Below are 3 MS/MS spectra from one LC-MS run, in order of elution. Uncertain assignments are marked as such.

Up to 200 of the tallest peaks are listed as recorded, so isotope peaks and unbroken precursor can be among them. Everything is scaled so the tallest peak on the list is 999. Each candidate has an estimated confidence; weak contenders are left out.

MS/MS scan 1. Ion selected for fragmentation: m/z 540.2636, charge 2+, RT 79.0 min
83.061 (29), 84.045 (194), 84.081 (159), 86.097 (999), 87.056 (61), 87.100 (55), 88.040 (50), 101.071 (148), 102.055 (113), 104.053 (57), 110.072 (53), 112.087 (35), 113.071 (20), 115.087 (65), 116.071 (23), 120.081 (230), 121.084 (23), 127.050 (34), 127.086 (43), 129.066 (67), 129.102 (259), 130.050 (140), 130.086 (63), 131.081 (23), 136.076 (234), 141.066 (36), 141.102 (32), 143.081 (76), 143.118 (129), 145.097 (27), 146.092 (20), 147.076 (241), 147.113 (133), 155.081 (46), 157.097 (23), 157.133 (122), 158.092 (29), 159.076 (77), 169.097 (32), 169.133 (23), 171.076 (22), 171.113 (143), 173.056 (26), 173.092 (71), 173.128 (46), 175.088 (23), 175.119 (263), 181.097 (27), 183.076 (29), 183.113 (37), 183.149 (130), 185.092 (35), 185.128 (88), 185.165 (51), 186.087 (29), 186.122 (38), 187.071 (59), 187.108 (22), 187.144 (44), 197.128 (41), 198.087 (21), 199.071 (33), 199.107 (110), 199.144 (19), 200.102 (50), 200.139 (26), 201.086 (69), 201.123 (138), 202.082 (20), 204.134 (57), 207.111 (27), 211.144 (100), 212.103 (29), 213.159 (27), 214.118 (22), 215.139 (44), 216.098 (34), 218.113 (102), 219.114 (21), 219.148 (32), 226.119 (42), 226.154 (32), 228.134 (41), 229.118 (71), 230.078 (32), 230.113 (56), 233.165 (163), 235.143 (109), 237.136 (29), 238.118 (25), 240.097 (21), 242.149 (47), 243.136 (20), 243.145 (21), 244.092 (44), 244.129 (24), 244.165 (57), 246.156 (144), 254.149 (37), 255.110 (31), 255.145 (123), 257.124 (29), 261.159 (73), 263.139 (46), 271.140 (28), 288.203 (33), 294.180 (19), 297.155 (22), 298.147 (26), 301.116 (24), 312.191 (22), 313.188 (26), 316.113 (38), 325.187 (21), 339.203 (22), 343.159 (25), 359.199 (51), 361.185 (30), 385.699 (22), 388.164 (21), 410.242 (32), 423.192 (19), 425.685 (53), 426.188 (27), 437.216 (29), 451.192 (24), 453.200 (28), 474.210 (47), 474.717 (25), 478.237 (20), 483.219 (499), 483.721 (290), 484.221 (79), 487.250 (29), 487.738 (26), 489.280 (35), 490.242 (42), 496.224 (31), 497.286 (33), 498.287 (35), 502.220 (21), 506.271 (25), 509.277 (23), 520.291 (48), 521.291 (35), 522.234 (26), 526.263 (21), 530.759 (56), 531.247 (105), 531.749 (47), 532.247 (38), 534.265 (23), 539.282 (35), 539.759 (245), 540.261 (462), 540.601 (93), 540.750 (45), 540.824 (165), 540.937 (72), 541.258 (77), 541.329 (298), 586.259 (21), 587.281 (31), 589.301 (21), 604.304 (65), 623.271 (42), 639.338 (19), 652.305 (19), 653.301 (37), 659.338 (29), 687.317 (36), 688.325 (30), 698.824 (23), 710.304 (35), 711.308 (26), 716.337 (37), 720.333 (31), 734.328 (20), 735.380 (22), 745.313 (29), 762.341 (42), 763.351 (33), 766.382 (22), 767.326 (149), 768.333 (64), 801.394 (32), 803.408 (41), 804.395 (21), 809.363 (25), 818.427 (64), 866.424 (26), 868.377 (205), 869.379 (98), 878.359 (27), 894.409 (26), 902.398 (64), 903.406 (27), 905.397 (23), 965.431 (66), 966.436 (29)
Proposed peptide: LPTGSGEFDR via the M+1 peak
Confidence: 0.99
Calculated mass: 1077.5091 Da | Bond coverage: 7 of 9 | Measured neutral mass: 1078.513 Da (M+1 peak)
Assigned peaks: 175.119 y1; 437.216 y3; 623.271 y5; 710.304 y6; 767.326 y7; 868.377 y8; 965.431 y9; 483.219 y9++; 211.144 b2; 312.191 b3; 158.092 y1-NH3; 425.685 y8-H2O++; 474.210 y9-H2O++; 294.180 b3-H2O; 183.149 a2; 530.759 precursor-H2O++; 531.247 precursor-NH3++; 539.759 precursor++; 202.082 internal GSG; 343.159 internal PTGS; 84.045 imm. E-H2O; 86.097 imm. L/I; 88.040 imm. D; 102.055 imm. E; 112.087 imm. R-NH3; 120.081 imm. F; 87.100 imm. L/I M+1; 121.084 imm. F M+1; 426.188 y8-H2O++ M+1; 483.721 y9++ M+1; 484.221 y9++ M+2; 531.749 precursor-NH3++ M+1; 532.247 precursor-NH3++ M+2; 540.261 precursor++ M+1; 711.308 y6 M+1; 768.333 y7 M+1; 869.379 y8 M+1; 966.436 y9 M+1

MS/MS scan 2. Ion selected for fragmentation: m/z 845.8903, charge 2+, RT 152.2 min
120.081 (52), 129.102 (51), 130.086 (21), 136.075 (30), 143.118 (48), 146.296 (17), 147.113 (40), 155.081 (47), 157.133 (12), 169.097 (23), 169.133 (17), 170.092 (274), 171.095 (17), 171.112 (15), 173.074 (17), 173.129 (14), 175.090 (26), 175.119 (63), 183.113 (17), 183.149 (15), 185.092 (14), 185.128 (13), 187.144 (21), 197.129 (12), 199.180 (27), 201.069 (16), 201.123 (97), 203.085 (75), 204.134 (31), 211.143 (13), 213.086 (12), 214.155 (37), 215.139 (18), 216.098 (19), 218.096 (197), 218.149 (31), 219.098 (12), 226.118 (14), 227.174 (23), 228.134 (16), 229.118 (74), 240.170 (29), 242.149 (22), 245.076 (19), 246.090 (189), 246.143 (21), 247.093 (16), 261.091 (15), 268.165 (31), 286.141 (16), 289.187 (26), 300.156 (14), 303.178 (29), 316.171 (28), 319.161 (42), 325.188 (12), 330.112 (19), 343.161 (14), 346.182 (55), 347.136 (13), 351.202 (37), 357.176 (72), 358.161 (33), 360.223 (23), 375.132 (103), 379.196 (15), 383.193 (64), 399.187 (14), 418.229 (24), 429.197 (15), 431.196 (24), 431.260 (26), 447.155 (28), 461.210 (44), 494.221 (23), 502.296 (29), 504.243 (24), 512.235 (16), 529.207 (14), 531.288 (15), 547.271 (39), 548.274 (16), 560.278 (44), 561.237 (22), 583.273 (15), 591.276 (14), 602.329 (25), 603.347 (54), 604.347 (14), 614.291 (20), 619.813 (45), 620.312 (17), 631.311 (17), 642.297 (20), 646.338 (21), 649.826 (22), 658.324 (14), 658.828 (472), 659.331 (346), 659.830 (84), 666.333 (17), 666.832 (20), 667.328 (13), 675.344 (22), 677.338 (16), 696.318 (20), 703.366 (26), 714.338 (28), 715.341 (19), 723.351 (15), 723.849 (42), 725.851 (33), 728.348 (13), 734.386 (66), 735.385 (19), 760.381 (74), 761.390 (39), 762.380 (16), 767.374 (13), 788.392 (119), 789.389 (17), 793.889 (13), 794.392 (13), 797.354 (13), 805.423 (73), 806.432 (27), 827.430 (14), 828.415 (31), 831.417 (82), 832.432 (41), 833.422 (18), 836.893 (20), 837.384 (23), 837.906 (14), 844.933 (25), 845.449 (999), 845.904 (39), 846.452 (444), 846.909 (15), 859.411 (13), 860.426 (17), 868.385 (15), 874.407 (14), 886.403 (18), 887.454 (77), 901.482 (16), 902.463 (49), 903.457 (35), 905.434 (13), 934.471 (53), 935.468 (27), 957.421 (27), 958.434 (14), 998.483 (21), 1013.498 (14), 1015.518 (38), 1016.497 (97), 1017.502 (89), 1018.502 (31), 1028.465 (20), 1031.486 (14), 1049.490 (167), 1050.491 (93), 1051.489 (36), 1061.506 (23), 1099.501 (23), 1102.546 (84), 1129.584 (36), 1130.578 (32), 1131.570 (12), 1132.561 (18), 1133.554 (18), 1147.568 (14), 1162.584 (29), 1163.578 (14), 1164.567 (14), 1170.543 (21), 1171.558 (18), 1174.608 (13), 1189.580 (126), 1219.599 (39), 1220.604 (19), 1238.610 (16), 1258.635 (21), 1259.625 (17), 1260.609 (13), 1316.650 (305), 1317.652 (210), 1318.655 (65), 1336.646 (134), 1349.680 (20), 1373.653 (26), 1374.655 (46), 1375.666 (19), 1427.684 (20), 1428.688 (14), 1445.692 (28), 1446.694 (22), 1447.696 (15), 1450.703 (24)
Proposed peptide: (cam)-GMEPGIDEAMTAAAAAK
Confidence: 0.55
Alternative assignments: GM(cam)EPGIDEAMTAAAAAK (prob. 0.20); anything else (prob. 0.25)
These differ only in where the modification sits.
Measured neutral mass: 1689.766 Da
Assigned peaks under the best match: 147.113 y1; 218.149 y2; 289.187 y3; 360.223 y4; 431.260 y5; 502.296 y6; 603.347 y7; 734.386 y8; 805.423 y9; 934.471 y10; 1049.490 y11; 1162.584 y12; 1219.599 y13; 1316.650 y14; 658.828 y14++; 1445.692 y15; 723.351 y15++; 246.090 b2; 375.132 b3; 529.207 b5; 642.297 b6; 129.102 y1-H2O; 130.086 y1-NH3; 201.123 y2-NH3; 788.392 y9-NH3; 1031.486 y11-H2O; 649.826 y14-H2O++; 1427.684 y15-H2O; 714.338 y15-H2O++; 218.096 a2; 347.136 a3; 836.893 precursor-H2O++; 837.384 precursor-NH3++; 143.118 internal GI-CO; 155.081 internal PG; 171.112 internal GI; 175.090 internal AM-CO; 203.085 internal AM; 229.118 internal ID; 245.076 internal DE; 261.091 internal ME; 268.165 internal PGI; 286.141 internal GID; 358.161 internal IDE; 383.193 internal PGID; 429.197 internal IDEA; 447.155 internal DEAM; 512.235 internal PGIDE; 583.273 internal PGIDEA; 219.098 a2 M+1; 247.093 b2 M+1; 604.347 y7 M+1; 659.331 y14++ M+1; 659.830 y14++ M+2; 735.385 y8 M+1; 789.389 y9-NH3 M+1; 806.432 y9 M+1; 935.468 y10 M+1; 1050.491 y11 M+1; 1051.489 y11 M+2; 1163.578 y12 M+1; 1220.604 y13 M+1; 1317.652 y14 M+1; 1318.655 y14 M+2; 1428.688 y15-H2O M+1; 1446.694 y15 M+1; 1447.696 y15 M+2

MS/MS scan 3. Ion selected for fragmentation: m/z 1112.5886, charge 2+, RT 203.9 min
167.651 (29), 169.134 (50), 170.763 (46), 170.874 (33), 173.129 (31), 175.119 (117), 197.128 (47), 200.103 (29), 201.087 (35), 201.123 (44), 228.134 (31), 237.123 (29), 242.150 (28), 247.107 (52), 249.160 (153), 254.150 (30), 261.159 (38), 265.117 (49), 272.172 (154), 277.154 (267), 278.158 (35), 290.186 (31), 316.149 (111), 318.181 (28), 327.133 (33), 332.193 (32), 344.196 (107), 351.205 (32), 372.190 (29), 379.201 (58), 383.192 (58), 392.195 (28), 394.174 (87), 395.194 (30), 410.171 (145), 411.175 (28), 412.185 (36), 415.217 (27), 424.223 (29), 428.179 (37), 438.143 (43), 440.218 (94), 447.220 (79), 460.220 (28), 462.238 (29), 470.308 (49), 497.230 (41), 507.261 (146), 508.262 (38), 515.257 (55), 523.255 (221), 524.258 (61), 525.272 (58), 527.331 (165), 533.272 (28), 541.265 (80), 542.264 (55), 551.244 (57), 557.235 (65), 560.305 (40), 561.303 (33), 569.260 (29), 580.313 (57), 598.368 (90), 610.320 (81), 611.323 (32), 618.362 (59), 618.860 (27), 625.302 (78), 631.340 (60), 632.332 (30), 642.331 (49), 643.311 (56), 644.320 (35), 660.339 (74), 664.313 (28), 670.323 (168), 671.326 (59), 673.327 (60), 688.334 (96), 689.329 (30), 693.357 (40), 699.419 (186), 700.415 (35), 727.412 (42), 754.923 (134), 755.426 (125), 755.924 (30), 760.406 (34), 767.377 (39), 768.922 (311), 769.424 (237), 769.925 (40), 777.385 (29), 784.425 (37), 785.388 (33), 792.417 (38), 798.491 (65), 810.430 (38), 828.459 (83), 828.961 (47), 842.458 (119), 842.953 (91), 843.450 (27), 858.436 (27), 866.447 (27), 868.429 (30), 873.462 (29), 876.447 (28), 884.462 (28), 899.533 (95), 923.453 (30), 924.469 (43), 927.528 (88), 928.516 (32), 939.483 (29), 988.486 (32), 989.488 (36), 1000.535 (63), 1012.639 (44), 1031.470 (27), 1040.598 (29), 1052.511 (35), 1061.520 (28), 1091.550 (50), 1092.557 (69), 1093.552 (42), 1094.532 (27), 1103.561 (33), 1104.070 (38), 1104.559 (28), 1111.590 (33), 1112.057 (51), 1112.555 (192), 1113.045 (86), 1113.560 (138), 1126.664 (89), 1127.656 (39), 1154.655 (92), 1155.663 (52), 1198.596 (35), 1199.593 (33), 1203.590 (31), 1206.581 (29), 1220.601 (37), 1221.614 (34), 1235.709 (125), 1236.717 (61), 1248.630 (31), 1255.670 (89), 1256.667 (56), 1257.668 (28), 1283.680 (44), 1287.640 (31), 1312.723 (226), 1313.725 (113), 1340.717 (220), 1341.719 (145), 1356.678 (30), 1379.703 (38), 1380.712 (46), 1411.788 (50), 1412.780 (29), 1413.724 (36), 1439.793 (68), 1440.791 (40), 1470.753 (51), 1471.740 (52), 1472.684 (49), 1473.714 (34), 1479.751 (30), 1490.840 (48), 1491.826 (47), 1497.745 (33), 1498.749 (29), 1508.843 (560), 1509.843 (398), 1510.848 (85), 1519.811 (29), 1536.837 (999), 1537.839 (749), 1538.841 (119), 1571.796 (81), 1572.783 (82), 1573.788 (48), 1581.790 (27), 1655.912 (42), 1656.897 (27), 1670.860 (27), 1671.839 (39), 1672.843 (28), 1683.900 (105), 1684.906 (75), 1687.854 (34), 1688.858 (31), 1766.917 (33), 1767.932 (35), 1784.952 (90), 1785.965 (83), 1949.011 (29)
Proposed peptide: LYYTFPVGENLT(fo)VTAGPVVR
Confidence: 0.85
Alternative assignments: anything else (prob. 0.15)
Calculated mass: 2223.1576 Da | Bond coverage: 14 of 19 | Measured neutral mass: 2223.163 Da
Assigned peaks: 175.119 y1; 470.308 y4; 527.331 y5; 598.368 y6; 699.419 y7; 798.491 y8; 927.528 y9; 1154.655 y11; 1340.717 y13; 1439.793 y14; 1536.837 y15; 768.922 y15++; 1683.900 y16; 842.458 y16++; 1784.952 y17; 277.154 b2; 440.218 b3; 541.265 b4; 688.334 b5; 785.388 b6; 884.462 b7; 1519.811 y15-NH3; 760.406 y15-NH3++; 523.255 b4-H2O; 670.323 b5-H2O; 767.377 b6-H2O; 866.447 b7-H2O; 1052.511 b9-H2O; 249.160 a2; 660.339 a5; 169.134 internal PV-CO; 173.129 internal VT-CO; 197.128 internal PV; 201.123 internal VT; 228.134 internal NL; 237.123 internal YT-CO; 247.107 internal YT-H2O; 254.150 internal PVG; 265.117 internal YT; 327.133 internal YY; 344.196 internal FPV; 383.192 internal PVGE; 394.174 internal YTF-H2O; 410.171 internal YYT-H2O; 412.185 internal YTF; 428.179 internal YYT; 610.320 internal PVGENL; 278.158 b2 M+1; 411.175 internal YYT-H2O M+1; 524.258 b4-H2O M+1; 542.264 b4 M+1; 611.323 internal PVGENL M+1; 671.326 b5-H2O M+1; 769.424 y15++ M+1; 769.925 y15++ M+2; 842.953 y16++ M+1; 843.450 y16++ M+2; 1155.663 y11 M+1; 1341.719 y13 M+1; 1440.791 y14 M+1; 1537.839 y15 M+1; 1538.841 y15 M+2; 1684.906 y16 M+1; 1785.965 y17 M+1

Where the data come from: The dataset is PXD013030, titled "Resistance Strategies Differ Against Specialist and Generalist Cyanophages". Sample conditions: organism: Synechococcus; treatment: cyanophage infection. Digestion enzyme: trypsin. How were the spectra acquired? On Q Exactive, using HCD.